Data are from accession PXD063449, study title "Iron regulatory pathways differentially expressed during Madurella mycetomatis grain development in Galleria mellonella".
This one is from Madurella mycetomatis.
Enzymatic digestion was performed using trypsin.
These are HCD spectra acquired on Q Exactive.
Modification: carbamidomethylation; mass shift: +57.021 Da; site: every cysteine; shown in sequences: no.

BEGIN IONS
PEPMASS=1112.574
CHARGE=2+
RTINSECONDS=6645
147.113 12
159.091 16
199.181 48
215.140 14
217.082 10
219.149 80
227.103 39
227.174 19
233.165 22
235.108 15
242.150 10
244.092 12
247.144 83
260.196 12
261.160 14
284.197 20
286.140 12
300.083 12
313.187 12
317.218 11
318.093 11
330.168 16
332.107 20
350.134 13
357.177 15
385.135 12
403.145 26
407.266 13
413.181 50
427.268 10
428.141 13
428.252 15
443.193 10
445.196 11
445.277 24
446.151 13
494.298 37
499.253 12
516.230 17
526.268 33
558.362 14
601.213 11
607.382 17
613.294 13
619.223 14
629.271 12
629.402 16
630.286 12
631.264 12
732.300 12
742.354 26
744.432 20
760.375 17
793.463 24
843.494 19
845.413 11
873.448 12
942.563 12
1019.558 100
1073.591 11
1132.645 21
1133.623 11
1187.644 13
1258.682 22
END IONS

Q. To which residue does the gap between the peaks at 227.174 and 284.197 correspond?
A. A gap of 57.023 fits glycine (G), residue mass 57.021.

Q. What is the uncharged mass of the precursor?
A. 2223.133 Da. Working: subtract the proton mass 1.00728 from the m/z, then multiply by 2.

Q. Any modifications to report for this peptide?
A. No.

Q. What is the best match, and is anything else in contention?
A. IIGADSDFFANMVVDAIQAVK, 99%

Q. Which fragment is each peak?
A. 199.181 -> a2, 445.277 -> y4, 1258.682 -> y12, 284.197 -> b3, 744.432 -> y7, 843.494 -> y8, 227.174 -> b2, 629.402 -> y6, 357.177 -> internal IGAD, 428.252 -> y4-NH3, 558.362 -> y5, 1187.644 -> y11, 350.134 -> internal SDF, 147.113 -> y1, 313.187 -> internal AIQ, 942.563 -> y9, 286.140 -> internal VDA, 244.092 -> internal GAD, 300.083 -> internal DSD-H2O, 318.093 -> internal DSD, 317.218 -> y3, 242.150 -> internal IGA, 427.268 -> y4-H2O

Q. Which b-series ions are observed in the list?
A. b2 and b3.

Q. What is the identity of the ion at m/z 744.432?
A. Peak m/z 744.432 -> y7: the last 7 residues (DAIQAVK), charge 1+.